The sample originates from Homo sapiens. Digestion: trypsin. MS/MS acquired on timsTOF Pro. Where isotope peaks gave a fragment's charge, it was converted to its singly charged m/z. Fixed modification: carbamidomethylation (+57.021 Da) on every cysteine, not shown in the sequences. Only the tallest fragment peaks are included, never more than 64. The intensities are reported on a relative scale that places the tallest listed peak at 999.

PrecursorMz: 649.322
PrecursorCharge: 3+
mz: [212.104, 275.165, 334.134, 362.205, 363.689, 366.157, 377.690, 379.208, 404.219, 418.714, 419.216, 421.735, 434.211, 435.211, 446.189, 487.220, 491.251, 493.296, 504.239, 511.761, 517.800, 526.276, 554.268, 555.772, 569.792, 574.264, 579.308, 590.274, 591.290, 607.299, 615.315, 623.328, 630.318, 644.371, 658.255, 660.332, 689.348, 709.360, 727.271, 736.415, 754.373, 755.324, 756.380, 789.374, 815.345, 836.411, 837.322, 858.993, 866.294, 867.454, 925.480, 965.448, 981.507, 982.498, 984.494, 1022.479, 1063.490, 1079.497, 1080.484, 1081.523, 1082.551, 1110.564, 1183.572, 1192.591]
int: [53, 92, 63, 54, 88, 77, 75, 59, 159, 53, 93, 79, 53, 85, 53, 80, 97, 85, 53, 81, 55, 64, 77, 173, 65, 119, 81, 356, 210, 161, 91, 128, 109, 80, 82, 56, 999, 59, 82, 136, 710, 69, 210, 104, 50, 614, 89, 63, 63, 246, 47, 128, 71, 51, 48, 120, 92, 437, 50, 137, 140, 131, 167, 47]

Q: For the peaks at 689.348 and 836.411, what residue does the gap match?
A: It works out to 147.063, which fits phenylalanine (F) (residue mass 147.068).

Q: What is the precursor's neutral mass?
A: In daltons, 1944.944, from (m/z − 1.00728) × 3.

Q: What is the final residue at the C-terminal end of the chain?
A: Lysine, symbol K.

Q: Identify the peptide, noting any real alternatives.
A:
1) MPHQLFIGGEFVDAEGAK (0.99)

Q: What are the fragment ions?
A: y4+ = 404.219; y6+ = 590.274; y7+ = 689.348; y8+ = 836.411; y8++ = 418.714; y9+ = 965.448; y10+ = 1022.479; y11+ = 1079.497; y12+ = 1192.591; b3+ = 366.157; b5+ = 607.299; b6+ = 754.373; b6++ = 377.690; b7+ = 867.454; b9+ = 981.507; b9++ = 491.251; b10++ = 555.772; a5+ = 579.308; int HQL = 379.208; int HQLF = 526.276; int PHQLF = 623.328; int PHQLFI = 736.415

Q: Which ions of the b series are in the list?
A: b3, b5, b6, b7, b9 and b10.